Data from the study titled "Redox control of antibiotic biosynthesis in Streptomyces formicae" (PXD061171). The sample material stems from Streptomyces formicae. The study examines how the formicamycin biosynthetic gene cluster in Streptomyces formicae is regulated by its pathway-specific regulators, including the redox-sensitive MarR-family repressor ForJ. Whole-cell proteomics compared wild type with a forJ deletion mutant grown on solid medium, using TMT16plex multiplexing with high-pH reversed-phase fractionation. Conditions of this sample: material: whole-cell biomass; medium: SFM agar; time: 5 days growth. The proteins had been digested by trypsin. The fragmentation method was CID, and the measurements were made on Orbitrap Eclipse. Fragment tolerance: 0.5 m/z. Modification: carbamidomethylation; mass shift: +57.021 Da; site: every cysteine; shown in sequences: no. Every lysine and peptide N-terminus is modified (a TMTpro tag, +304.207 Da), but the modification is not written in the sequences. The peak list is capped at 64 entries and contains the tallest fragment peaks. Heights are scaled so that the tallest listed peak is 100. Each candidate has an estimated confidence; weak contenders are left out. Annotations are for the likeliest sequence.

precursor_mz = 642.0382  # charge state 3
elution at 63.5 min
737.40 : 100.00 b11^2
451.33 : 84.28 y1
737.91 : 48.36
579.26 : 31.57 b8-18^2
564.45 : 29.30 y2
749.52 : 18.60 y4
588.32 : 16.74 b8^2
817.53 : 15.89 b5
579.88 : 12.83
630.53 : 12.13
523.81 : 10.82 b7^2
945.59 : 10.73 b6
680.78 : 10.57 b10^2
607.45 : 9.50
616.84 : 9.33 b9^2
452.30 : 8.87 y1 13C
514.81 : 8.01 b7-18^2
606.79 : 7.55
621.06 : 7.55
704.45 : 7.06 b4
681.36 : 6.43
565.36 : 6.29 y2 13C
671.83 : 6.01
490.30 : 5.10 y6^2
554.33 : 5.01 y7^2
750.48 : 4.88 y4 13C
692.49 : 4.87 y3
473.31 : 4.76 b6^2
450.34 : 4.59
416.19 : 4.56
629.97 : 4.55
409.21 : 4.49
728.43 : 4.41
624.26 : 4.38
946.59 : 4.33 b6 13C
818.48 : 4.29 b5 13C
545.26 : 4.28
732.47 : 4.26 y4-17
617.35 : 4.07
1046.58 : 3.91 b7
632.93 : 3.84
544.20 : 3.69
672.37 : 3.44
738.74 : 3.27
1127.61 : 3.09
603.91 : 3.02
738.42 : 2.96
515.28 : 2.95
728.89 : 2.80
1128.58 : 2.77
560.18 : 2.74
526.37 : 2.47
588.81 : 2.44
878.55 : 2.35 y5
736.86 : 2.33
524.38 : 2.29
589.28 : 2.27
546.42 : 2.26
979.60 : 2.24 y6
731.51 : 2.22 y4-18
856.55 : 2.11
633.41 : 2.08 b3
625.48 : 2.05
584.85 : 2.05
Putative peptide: VDNAIQTEGQLK - near certain
Elemental formula: C71[13C]14H144N18[15N]4O27; Theoretical neutral mass: 1923.0922 Da; Mass error: +0.3 ppm; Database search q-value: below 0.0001; Taxon: Streptomyces formicae; Neutral mass: 1923.093 Da; Order taken from the database: V1-N3